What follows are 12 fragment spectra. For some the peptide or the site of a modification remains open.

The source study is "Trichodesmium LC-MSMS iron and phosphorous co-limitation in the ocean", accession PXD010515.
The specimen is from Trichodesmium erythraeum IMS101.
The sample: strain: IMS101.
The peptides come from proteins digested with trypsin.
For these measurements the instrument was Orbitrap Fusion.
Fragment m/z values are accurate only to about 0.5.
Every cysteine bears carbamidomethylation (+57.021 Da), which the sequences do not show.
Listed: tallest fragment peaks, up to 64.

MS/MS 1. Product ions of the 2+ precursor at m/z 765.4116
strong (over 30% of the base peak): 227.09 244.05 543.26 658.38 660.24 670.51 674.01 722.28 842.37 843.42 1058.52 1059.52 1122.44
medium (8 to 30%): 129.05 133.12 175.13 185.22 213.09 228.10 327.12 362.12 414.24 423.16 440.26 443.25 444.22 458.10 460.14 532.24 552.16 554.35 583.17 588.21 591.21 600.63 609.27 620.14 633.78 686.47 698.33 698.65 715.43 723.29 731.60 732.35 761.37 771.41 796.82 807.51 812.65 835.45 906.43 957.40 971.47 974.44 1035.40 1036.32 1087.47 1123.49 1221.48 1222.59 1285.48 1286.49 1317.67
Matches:
#1 LVETINQSQLEQK	high, 90%
Precursor error: -0.7 ppm | Species: Trichodesmium erythraeum | Observed mass: 1528.809 Da | Stretches of unproven order: L1-V2, E3-T4, S8-K13
Ions assigned: 129.05 y(1)-H2O; 185.22 a(2); 213.09 b(2); 443.25 b(4); 670.51 b(6); 732.35 y(6); 957.40 y(8)-NH3; 974.44 y(8); 1087.47 y(9); 1317.67 y(11)

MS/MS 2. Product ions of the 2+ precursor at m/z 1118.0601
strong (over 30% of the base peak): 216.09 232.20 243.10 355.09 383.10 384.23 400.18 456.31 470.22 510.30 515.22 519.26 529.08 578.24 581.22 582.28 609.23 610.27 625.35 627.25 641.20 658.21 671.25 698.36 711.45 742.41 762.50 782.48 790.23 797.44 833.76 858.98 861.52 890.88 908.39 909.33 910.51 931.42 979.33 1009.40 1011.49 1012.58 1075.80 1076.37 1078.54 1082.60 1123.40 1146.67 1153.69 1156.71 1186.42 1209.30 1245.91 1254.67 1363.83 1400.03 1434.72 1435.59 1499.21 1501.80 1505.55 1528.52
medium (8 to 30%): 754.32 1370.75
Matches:
#1 EIIENACSTAATIVAIQQM[Oxidation]R	high, 90%
Precursor error: +1.0 ppm | Species: Trichodesmium erythraeum | Observed mass: 2234.106 Da | Stretches of unproven order: E1-I2, I3-A10, T12-I13, A15-I16, Q17-R20
Ions assigned: 243.10 b(2); 578.24 y(4); 581.22 b(5)-H2O; 582.28 b(5)-NH3; 762.50 y(6); 861.52 y(7); 1075.80 y(9); 1146.67 y(10)

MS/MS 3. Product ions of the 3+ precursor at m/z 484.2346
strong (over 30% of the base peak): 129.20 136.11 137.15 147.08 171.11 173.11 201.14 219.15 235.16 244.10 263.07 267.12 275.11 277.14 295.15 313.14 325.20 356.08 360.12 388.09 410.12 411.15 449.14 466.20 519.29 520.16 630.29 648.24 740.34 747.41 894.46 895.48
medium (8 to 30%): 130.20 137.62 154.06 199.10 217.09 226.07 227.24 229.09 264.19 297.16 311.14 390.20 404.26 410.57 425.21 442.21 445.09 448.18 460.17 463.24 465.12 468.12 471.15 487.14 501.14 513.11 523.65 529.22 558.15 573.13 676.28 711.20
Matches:
#1 FFDFFVEEDKK	very high, 99%
Precursor error: +0.2 ppm | Species: Trichodesmium erythraeum | Observed mass: 1449.682 Da | Stretches of unproven order: none
Ions assigned: 147.08 y(1); 217.09 y(5)^3; 267.12 a(2); 275.11 y(2); 277.14 b(2)-H2O; 295.15 b(2); 390.20 y(3); 410.12 b(3); 448.18 y(7)^2; 519.29 y(4); 529.22 a(4); 648.24 y(5); 747.41 y(6); 894.46 y(7)

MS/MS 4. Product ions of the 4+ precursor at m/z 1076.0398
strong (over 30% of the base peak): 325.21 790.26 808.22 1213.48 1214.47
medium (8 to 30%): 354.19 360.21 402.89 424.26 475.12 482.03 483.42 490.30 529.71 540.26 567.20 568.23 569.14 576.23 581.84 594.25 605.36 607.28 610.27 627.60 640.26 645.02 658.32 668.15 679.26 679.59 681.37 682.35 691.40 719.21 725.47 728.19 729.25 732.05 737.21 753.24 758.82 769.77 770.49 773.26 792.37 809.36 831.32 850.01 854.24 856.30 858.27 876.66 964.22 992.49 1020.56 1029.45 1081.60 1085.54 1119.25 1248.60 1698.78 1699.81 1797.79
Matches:
#1 QDFTTTNPQQVDYVAVSPVQVVSVATSLIPFLEHDDANR	low, 60%
Observed mass: 4300.130 Da
Ions assigned: 360.21 y(3); 475.12 y(4); 576.23 b(5)-NH3; 607.28 y(10)^2; 790.26 b(7)-H2O; 808.22 b(7); 809.36 b(7)+i; 850.01 y(15)^2; 856.30 y(7); 992.49 y(18)^2; 1213.48 y(10); 1214.47 y(10)+i; 1698.78 y(15); 1699.81 y(15)+i; 1797.79 y(16)

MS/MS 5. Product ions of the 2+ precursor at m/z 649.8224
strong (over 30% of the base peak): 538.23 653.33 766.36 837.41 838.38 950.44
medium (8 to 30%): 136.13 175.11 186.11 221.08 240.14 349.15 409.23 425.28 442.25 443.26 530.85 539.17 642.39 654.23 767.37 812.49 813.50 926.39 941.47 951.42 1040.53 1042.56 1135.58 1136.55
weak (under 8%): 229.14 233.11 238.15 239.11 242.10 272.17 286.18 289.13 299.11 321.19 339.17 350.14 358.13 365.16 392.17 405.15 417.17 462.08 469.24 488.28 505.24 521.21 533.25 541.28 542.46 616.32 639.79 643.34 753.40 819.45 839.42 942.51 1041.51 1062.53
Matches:
#1 YGQLAIDEFSR	very high, 99%
Precursor error: -0.0 ppm | Species: Trichodesmium erythraeum | Observed mass: 1297.630 Da | Stretches of unproven order: F9-S10
Ions assigned: 175.11 y(1); 221.08 b(2); 321.19 a(3); 349.15 b(3); 350.14 b(3)+i; 392.17 y(3)-NH3; 409.23 y(3); 462.08 b(4); 505.24 a(5); 521.21 y(4)-NH3; 530.85 y(9)-H2O^2; 533.25 b(5); 538.23 y(4); 539.17 y(4)+i; 653.33 y(5); 654.23 y(5)+i; 766.36 y(6); 767.37 y(6)+i; 819.45 y(7)-H2O; 837.41 y(7); 838.38 y(7)+i; 950.44 y(8); 951.42 y(8)+i; 1135.58 y(10); 1136.55 y(10)+i

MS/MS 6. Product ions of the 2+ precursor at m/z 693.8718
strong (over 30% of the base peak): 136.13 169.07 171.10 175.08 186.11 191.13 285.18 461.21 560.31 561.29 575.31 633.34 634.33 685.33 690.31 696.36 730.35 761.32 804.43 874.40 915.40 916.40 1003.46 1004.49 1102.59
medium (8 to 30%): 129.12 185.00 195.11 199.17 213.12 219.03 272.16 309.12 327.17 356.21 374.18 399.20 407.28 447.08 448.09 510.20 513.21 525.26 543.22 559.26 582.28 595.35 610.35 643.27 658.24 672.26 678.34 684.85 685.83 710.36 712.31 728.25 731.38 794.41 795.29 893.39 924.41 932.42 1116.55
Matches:
#1 GQVVAQGNPEFLK	very high, 99%
Precursor error: -0.9 ppm | Species: Trichodesmium erythraeum | Observed mass: 1385.729 Da | Stretches of unproven order: G1-Q2, P9-E10, F11-K13
Ions assigned: 129.12 y(1)-H2O; 169.07 b(2)-NH3; 186.11 b(2); 285.18 b(3); 356.21 a(4); 374.18 y(6)^2; 407.28 y(3); 633.34 y(5); 634.33 y(5)+i; 684.85 precursor-H2O^2; 804.43 y(7); 932.42 y(8); 1003.46 y(9); 1004.49 y(9)+i; 1102.59 y(10)

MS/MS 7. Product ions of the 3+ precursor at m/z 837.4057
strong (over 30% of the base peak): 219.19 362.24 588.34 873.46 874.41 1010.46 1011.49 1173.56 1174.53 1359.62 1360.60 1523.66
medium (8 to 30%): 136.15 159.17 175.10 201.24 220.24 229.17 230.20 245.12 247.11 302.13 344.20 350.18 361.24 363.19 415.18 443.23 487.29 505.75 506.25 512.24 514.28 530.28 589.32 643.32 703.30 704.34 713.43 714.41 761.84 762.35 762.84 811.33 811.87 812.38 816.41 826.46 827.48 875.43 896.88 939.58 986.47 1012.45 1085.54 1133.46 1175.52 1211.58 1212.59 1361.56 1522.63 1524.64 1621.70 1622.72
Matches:
#1 FVDLDEGIVYWYHGIDVQGER	very high, 99%
Precursor error: +1.5 ppm | Species: Trichodesmium erythraeum | Observed mass: 2509.195 Da | Stretches of unproven order: F1-V2, L4-E6, G7-I8, G19-E20
Ions assigned: 136.15 imm Y; 159.17 imm W; 175.10 y(1); 219.19 a(2); 245.12 y(4)^2; 247.11 b(2); 344.20 b(3)-H2O or y(3)-NH3; 361.24 y(3); 362.24 b(3); 363.19 b(3)+i; 505.75 y(9)^2; 588.34 y(5); 589.32 y(5)+i; 703.30 y(6); 762.35 y(12)^2; 811.87 y(13)^2; 816.41 y(7); 873.46 y(8); 874.41 y(8)+i; 896.88 y(15)^2; 1010.46 y(9); 1173.56 y(10); 1174.53 y(10)+i; 1359.62 y(11); 1360.60 y(11)+i; 1522.63 y(12); 1621.70 y(13)

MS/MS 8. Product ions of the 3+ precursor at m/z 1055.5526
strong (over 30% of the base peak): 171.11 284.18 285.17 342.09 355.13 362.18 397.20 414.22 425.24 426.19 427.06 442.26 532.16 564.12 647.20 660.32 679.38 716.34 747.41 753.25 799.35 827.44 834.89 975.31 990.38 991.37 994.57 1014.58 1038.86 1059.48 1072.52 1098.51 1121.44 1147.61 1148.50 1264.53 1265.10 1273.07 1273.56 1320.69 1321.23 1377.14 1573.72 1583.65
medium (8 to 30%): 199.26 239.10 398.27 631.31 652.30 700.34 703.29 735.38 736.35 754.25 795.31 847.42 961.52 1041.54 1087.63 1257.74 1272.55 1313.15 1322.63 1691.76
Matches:
#1 VALIQPPPTEINTVTSPIFSNTQGFNHNK	high, 90%
Precursor error: +1.8 ppm | Species: Trichodesmium erythraeum | Observed mass: 3163.636 Da | Stretches of unproven order: V1-A2, P7-N12, T13-V14, T15-S20, N21-Q23, G24-K29
Ions assigned: 171.11 b(2); 199.26 b(4)^2; 284.18 b(3); 397.20 b(4); 631.31 y(17)^3; 716.34 y(6); 961.52 y(26)^3; 1041.54 y(9)-H2O; 1059.48 y(9); 1272.55 y(23)^2; 1273.56 b(12); 1320.69 y(24)^2; 1691.76 y(15)

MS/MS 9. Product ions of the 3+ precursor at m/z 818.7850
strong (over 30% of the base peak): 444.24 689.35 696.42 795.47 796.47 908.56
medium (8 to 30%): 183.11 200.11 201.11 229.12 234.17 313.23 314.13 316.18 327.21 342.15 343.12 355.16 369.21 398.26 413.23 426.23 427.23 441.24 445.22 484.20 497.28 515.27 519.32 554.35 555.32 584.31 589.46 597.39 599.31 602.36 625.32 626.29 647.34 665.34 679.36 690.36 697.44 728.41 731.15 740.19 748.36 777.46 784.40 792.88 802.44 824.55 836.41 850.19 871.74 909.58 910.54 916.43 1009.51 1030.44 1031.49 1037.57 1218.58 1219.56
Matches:
#1 KAQLLAAVIEAQGMNNLSSAPLSK	very high, 99%
Precursor error: +0.8 ppm | Species: Trichodesmium erythraeum | Observed mass: 2453.333 Da | Stretches of unproven order: K1-A2, Q3-L4, A11-Q12, P21-L22, S23-K24
Ions assigned: 183.11 b(2)-NH3; 200.11 b(2); 234.17 y(2); 313.23 b(6)^2; 398.26 b(8)^2; 413.23 a(4); 426.23 y(4)-H2O; 441.24 b(4); 444.24 y(4); 445.22 y(4)+i; 497.28 y(5)-H2O; 515.27 y(5); 519.32 b(10)^2; 554.35 b(5); 584.31 y(6)-H2O; 597.39 a(6); 602.36 y(6); 625.32 b(6); 647.34 b(13)^2; 679.36 b(7)-NH3; 689.35 y(7); 690.36 y(7)+i; 696.42 b(7); 697.44 b(7)+i; 777.46 b(8)-H2O; 784.40 y(8)-H2O; 795.47 b(8); 796.47 b(8)+i; 802.44 y(8); 908.56 b(9); 909.58 b(9)+i; 916.43 y(9); 1030.44 y(10); 1037.57 b(10); 1218.58 y(12); 1219.56 y(12)+i

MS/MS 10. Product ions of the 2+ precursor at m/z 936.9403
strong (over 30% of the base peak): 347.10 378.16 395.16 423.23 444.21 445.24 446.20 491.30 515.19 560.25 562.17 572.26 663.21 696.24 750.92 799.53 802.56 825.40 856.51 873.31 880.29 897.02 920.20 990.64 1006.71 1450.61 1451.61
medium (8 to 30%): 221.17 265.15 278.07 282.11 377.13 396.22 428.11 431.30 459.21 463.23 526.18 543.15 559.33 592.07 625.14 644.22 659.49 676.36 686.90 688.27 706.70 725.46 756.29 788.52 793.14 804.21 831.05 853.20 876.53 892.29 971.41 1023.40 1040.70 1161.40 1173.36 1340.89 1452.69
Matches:
#1 IDGHPTTEFSLDEAANR	high, 90%
Precursor error: +0.6 ppm | Species: Trichodesmium erythraeum | Observed mass: 1871.866 Da | Stretches of unproven order: D2-H4, P5-S10, L11-D12, N16-R17
Ions assigned: 395.16 a(4); 423.23 b(4); 431.30 y(4); 543.15 y(5)-NH3 or b(10)^2; 560.25 y(5); 788.52 y(7); 793.14 b(15)^2; 880.29 y(16)^2; 1450.61 y(13)

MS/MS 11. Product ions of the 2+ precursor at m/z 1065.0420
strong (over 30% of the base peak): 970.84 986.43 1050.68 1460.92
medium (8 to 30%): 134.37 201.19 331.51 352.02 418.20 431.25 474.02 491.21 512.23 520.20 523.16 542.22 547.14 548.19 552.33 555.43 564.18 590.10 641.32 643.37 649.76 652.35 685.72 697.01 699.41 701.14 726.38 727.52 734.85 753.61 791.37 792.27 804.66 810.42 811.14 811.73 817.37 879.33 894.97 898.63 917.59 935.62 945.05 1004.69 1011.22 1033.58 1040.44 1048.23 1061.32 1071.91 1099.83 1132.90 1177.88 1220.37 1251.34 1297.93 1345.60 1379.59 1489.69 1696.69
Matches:
#1 KLTAQALEAYESALQYDSK	high, 90%
Precursor error: +0.3 ppm | Species: Trichodesmium erythraeum | Observed mass: 2128.069 Da | Stretches of unproven order: K1-Q5, A6-L7, E8-Y10, E11-A13, Y16-K19
Ions assigned: 512.23 y(4); 542.22 b(5); 726.38 b(7); 753.61 y(6); 1040.44 y(9); 1489.69 b(14)

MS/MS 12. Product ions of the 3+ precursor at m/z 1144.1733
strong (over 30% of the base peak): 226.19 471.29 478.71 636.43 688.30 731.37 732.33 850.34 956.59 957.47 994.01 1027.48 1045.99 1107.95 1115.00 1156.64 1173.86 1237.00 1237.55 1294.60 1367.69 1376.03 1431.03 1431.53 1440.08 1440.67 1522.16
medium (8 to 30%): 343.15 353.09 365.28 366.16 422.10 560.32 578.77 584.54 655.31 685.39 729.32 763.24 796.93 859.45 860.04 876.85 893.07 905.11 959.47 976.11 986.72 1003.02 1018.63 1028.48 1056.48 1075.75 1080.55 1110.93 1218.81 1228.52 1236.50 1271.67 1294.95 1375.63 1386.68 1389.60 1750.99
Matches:
#1 ATSEYEYDEEIDRDAWADDEAPKPYQAPR	very high, 99%
Precursor error: +2.1 ppm | Species: Trichodesmium erythraeum | Observed mass: 3429.498 Da | Stretches of unproven order: A1-E4, Y7-D8, I11-W16, P24-Y25, A27-R29
Ions assigned: 343.15 y(3); 471.29 y(4); 478.71 y(8)^2; 578.77 y(10)^2; 636.43 y(11)^2; 729.32 y(13)^2; 731.37 y(6); 859.45 y(7); 956.59 y(8); 957.47 y(8)+i; 959.47 b(8); 1027.48 y(9); 1028.48 y(9)+i; 1080.55 b(18)^2; 1107.95 y(19)^2; 1156.64 y(10); 1237.00 y(21)^2; 1271.67 y(11); 1376.03 y(23)^2; 1386.68 y(12); 1440.08 y(24)^2; 1522.16 y(25)^2